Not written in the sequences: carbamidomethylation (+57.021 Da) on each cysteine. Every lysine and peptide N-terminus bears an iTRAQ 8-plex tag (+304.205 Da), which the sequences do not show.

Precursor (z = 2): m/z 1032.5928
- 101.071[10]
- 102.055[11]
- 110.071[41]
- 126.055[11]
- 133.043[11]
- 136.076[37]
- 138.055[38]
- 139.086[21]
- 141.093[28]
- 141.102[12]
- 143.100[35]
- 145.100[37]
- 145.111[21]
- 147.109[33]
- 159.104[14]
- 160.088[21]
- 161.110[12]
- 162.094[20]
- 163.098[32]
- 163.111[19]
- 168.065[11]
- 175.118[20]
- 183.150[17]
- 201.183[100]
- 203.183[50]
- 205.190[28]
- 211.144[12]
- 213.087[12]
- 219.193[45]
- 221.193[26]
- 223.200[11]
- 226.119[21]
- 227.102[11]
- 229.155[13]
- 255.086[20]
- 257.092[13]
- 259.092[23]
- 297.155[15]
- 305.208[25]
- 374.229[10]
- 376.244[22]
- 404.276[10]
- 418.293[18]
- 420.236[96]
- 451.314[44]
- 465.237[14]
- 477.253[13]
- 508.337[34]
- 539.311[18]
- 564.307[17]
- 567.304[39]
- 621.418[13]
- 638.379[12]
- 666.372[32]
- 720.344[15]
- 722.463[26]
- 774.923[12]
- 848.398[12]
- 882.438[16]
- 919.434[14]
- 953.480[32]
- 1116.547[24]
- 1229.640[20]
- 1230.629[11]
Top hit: DFVSEAYLITLGK [moderate, 65%]; else DFVSEAYLLTLGK [very weak, 30%]
Leucine and isoleucine cannot be told apart here.
Precursor neutral mass: 2063.171 Da
Fragment matches, taking the likeliest candidate:
- 101.071[10] [n/a]
- 102.055[11] [imm(E)]
- 110.071[41] [n/a]
- 126.055[11] [n/a]
- 133.043[11] [n/a]
- 136.076[37] [imm(Y)]
- 138.055[38] [n/a]
- 139.086[21] [n/a]
- 141.093[28] [n/a]
- 141.102[12] [n/a]
- 143.100[35] [n/a]
- 145.100[37] [n/a]
- 145.111[21] [n/a]
- 147.109[33] [n/a]
- 159.104[14] [n/a]
- 160.088[21] [n/a]
- 161.110[12] [n/a]
- 162.094[20] [n/a]
- 163.098[32] [n/a]
- 163.111[19] [n/a]
- 168.065[11] [n/a]
- 175.118[20] [n/a]
- 183.150[17] [n/a]
- 201.183[100] [n/a]
- 203.183[50] [n/a]
- 205.190[28] [n/a]
- 211.144[12] [n/a]
- 213.087[12] [n/a]
- 219.193[45] [n/a]
- 221.193[26] [n/a]
- 223.200[11] [n/a]
- 226.119[21] [n/a]
- 227.102[11] [n/a]
- 229.155[13] [n/a]
- 255.086[20] [n/a]
- 257.092[13] [n/a]
- 259.092[23] [n/a]
- 297.155[15] [n/a]
- 305.208[25] [intact tag]
- 374.229[10] [n/a]
- 376.244[22] [n/a]
- 404.276[10] [n/a]
- 418.293[18] [n/a]
- 420.236[96] [b1]
- 451.314[44] [y1]
- 465.237[14] [n/a]
- 477.253[13] [n/a]
- 508.337[34] [y2]
- 539.311[18] [a2]
- 564.307[17] [n/a]
- 567.304[39] [b2]
- 621.418[13] [y3]
- 638.379[12] [a3]
- 666.372[32] [b3]
- 720.344[15] [n/a]
- 722.463[26] [y4]
- 774.923[12] [n/a]
- 848.398[12] [n/a]
- 882.438[16] [b5]
- 919.434[14] [n/a]
- 953.480[32] [b6]
- 1116.547[24] [b7]
- 1229.640[20] [b8]
- 1230.629[11] [n/a]

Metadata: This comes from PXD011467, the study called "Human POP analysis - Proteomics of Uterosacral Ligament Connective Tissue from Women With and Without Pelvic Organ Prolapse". organism=Homo sapiens. The study looks for proteins that differ in uterosacral ligament connective tissue between women with pelvic organ prolapse and control women. Tissue from four prolapse patients and four controls was labelled with iTRAQ, and the labelled samples were pooled and analysed together; candidates were checked by western blot. Sample conditions: material: uterosacral ligament connective tissue. Proteins were digested with trypsin. What were the spectra measured on? Q Exactive.